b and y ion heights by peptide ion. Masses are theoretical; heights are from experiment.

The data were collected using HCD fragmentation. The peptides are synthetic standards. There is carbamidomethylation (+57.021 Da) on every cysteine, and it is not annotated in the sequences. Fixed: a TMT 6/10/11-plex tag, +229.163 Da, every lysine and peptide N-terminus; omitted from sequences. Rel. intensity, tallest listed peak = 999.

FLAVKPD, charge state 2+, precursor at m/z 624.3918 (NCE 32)
231.098 ... 50 y2; 377.239 ... 270 b1; 490.323 ... 170 b2; 509.347 ... 999 b5^2; 557.873 ... 60 b6^2;
561.360 ... 170 b3; 588.355 ... 130 y3; 660.428 ... 150 b4; 687.424 ... 110 y4; 758.461 ... 180 y5;
871.545 ... 140 y6

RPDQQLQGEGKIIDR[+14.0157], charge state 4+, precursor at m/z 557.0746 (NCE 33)
189.135 ... 410 y1; 299.679 ... 999 b3^2; 363.708 ... 60 b4^2; 427.738 ... 70 b5^2; 472.808 ... 70 y6^2;
484.280 ... 70 b6^2; 543.316 ... 120 y12^3; 548.309 ... 70 b7^2; 565.840 ... 160 y8^2; 565.990 ... 60 b11^3;
603.684 ... 70 b12^3; 614.009 ... 20 y14^3; 629.869 ... 180 y9^2; 641.379 ... 90 b13^3; 679.721 ... 739 b14^3;
686.411 ... 150 y10^2; 750.441 ... 50 y11^2; 814.470 ... 340 y12^2

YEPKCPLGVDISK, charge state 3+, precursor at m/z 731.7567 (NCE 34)
376.276 ... 500 y1; 393.234 ... 549 b1; 463.308 ... 749 y2; 488.797 ... 250 b4^2; 522.276 ... 999 b2;
568.812 ... 619 b5^2; 576.392 ... 799 y3; 617.339 ... 90 b6^2; 619.329 ... 50 b3; 673.881 ... 280 b7^2;
691.419 ... 569 y4; 702.391 ... 380 b8^2; 751.926 ... 100 b9^2; 787.971 ... 30 y10^2; 790.487 ... 200 y5;
809.439 ... 629 b10^2; 836.497 ... 569 y11^2; 847.509 ... 669 y6; 865.981 ... 50 b11^2; 901.018 ... 90 y12^2;
909.497 ... 40 b12^2; 960.593 ... 110 y7; 976.587 ... 100 b4; 1057.646 ... 529 y8; 1136.617 ... 60 b5;
1217.676 ... 180 y9; 1233.670 ... 20 b6; 1346.754 ... 50 b7; 1403.776 ... 30 b8; 1502.844 ... 20 b9;
1617.871 ... 50 b10